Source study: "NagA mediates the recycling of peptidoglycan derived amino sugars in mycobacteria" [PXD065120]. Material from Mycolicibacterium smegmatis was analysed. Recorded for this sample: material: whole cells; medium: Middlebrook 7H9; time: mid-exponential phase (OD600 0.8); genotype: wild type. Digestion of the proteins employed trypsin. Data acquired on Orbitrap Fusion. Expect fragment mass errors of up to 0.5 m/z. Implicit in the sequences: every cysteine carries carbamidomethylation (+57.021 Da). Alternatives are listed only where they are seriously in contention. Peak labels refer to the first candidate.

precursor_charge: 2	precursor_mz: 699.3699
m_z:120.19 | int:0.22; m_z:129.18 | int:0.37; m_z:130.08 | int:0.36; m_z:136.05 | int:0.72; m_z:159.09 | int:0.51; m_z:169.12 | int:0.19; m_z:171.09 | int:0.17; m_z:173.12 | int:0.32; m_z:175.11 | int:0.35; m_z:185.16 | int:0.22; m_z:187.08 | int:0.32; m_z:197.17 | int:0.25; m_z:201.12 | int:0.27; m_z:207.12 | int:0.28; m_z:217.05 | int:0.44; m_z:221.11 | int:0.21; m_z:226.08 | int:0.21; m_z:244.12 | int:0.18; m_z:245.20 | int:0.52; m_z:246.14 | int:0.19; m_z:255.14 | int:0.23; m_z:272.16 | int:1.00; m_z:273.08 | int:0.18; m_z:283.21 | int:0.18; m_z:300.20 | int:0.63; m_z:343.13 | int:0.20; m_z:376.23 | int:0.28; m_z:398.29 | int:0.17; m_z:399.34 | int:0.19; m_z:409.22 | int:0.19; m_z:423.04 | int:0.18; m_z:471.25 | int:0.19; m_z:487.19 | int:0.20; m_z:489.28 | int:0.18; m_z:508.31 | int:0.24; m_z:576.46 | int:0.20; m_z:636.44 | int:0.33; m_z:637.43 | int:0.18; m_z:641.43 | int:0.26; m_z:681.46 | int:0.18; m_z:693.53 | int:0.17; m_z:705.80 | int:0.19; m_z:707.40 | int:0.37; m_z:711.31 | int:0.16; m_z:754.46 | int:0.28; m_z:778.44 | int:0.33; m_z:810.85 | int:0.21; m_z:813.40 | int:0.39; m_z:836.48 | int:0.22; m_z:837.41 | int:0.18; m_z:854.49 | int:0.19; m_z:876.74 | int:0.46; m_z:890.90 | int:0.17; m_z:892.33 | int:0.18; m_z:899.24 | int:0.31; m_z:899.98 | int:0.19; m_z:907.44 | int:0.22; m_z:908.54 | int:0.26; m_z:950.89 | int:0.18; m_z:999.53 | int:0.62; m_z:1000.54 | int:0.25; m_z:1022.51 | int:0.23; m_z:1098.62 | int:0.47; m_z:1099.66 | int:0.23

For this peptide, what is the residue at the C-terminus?
Alanine, i.e. A.

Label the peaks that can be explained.
169.12 y2-H2O; 187.08 y2; 272.16 a2; 300.20 b2; 343.13 y3; 399.34 b3; 641.43 y6; 813.40 y8; 999.53 y9; 1000.54 y9 isotope; 1098.62 y10; 1099.66 y10 isotope

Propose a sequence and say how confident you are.
WIVWGDGQIRPA
Estimated confidence: 0.99

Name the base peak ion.
The peak at m/z 272.16 is the ion a2, which here means the first 2 residues (WI), charge 1+, minus CO.